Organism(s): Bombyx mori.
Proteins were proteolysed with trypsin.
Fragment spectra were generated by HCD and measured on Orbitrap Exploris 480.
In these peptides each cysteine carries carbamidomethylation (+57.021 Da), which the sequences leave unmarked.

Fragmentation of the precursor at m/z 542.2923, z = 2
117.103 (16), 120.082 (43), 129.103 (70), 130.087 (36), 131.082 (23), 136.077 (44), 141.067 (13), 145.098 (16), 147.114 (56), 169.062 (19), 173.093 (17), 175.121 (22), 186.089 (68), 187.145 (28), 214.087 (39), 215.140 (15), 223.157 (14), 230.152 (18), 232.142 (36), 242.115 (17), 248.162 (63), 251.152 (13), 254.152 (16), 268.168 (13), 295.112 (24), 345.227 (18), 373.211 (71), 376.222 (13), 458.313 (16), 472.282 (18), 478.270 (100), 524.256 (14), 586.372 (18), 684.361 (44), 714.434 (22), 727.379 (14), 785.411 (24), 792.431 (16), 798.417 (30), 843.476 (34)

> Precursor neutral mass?
The value is 1082.570 Da, the product of (m/z − 1.00728) and 2.

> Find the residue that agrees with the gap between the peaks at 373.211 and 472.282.
The gap is 99.071, which matches valine (V), residue mass 99.068.

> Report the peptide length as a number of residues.
It has 10 residues.

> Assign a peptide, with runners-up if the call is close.
1. ANITPDVPEK - 99%

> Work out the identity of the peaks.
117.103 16 ?
120.082 43 ?
129.103 70 y1-H2O
130.087 36 y1-NH3
131.082 23 ?
136.077 44 ?
141.067 13 ?
145.098 16 ?
147.114 56 y1
169.062 19 b2-NH3
173.093 17 ?
175.121 22 ?
186.089 68 b2
187.145 28 ?
214.087 39 ?
215.140 15 ?
223.157 14 ?
230.152 18 ?
232.142 36 ?
242.115 17 ?
248.162 63 ?
251.152 13 ?
254.152 16 ?
268.168 13 ?
295.112 24 ?
345.227 18 ?
373.211 71 y3
376.222 13 ?
458.313 16 ?
472.282 18 y4
478.270 100 ?
524.256 14 ?
586.372 18 ?
684.361 44 y6
714.434 22 ?
727.379 14 ?
785.411 24 y7
792.431 16 ?
798.417 30 ?
843.476 34 ?

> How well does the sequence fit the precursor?
The m/z should be 542.2877 in theory, so the error is +8.5 ppm.

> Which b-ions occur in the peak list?
b2.

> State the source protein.
palmitoyl-protein hydrolase (A0A8R2LTV3), residues 303 to 312 (not unique: other genes encoding it, 2).